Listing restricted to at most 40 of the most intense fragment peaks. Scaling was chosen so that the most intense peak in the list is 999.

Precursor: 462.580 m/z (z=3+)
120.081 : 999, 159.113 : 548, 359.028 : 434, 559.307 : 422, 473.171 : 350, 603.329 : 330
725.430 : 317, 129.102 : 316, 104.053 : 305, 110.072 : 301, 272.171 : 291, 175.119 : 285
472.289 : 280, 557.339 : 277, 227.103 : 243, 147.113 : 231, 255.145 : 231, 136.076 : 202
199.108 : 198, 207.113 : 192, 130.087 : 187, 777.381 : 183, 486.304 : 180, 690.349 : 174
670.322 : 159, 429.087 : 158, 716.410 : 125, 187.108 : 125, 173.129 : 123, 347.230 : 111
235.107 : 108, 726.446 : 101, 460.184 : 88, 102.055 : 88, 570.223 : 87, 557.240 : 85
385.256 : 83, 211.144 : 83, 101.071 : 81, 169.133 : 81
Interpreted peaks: 175.12 y1; 272.17 y2; 472.29 y4; 603.33 y5; 716.41 y6; 460.18 b3; 557.24 b4; 670.32 b5; 255.15 y2-NH3; 102.06 imm. E; 104.05 imm. M
Best match: [Acetyl]-KC[Carbamidomethyl]EPIIMTVPR
Certainty: 0.40
Runners-up: K[Acetyl]C[Carbamidomethyl]EPIIMTVPR [0.05]
Measured neutral mass: 1384.718 Da

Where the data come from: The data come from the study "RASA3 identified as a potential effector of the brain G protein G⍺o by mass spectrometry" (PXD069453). The sample was prepared from Mus musculus. Sample conditions: material: whole brain lysate immunoprecipitate; treatment: control IgG IP; extract: gel plug in-gel tryptic digest. enzyme=trypsin. Acquisition instrument: Q Exactive Plus.